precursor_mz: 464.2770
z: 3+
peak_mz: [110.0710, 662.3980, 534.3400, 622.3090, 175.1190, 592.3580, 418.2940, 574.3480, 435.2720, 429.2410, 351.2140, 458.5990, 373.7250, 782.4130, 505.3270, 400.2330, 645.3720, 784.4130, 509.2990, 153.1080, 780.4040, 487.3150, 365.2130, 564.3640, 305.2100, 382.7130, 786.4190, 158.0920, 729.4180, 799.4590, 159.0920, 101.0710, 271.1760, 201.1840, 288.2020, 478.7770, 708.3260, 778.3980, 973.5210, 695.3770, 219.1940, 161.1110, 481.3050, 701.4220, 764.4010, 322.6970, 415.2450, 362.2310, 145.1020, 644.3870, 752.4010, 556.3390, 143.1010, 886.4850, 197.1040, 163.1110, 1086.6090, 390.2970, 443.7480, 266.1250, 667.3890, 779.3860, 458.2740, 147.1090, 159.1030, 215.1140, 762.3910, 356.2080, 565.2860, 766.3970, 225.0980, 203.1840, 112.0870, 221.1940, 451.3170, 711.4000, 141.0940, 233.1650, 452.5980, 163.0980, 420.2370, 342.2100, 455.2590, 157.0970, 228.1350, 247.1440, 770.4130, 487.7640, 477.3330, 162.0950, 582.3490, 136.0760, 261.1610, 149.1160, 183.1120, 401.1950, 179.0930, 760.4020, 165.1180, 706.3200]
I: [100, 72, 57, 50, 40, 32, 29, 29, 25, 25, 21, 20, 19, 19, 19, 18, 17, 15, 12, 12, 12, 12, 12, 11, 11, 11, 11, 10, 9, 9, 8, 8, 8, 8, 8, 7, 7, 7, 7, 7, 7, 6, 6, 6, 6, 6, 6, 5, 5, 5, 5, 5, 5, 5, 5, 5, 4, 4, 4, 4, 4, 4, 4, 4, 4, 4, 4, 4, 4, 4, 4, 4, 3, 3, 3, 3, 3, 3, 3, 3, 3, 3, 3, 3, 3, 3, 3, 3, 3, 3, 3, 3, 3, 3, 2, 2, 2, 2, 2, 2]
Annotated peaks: 175.1190 = y1, 288.2020 = y2, 435.2720 = y3, 534.3400 = y4, 662.3980 = y5, 799.4590 = y6, 400.2330 = y6²⁺, 886.4850 = y7, 443.7480 = y7²⁺, 973.5210 = y8, 418.2940 = b1, 505.3270 = b2, 592.3580 = b3, 729.4180 = b4, 365.2130 = b4²⁺, 429.2410 = b5²⁺, 478.7770 = b6²⁺, 158.0920 = y1-NH3, 271.1760 = y2-NH3, 645.3720 = y5-NH3, 487.3150 = b2-H2O, 574.3480 = b3-H2O, 711.4000 = b4-H2O, 356.2080 = b4-H2O²⁺, 420.2370 = b5-H2O²⁺, 390.2970 = a1, 477.3330 = a2, 564.3640 = a3, 701.4220 = a4, 458.2740 = precursor-H2O³⁺, 458.5990 = precursor-NH3³⁺, 197.1040 = int. SH-CO, 225.0980 = int. SH, 228.1350 = int. QV, 233.1650 = int. FL-CO, 247.1440 = int. VF, 261.1610 = int. FL, 266.1250 = int. HQ, 101.0710 = immonium Q, 110.0710 = immonium H, 112.0870 = immonium R-NH3, 305.2100 = cleaved tag
Putative IDs:
- [iTRAQ8plex]-LSSHQVFLR, probability 0.99
Share of listed intensity explained: 63% | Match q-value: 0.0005 | Protein: Uncharacterized protein (PHATRDRAFT_48972, B7G927) | Position in protein: 313-321 | Neutral mass: 1389.809 Da | Order not shown by the fragments: none

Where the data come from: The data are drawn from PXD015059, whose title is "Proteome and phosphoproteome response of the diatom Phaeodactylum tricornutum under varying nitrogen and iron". Species: Phaeodactylum tricornutum. Sample details: material: cells. The proteins were cleaved with trypsin. Which instrument? LTQ Orbitrap Velos.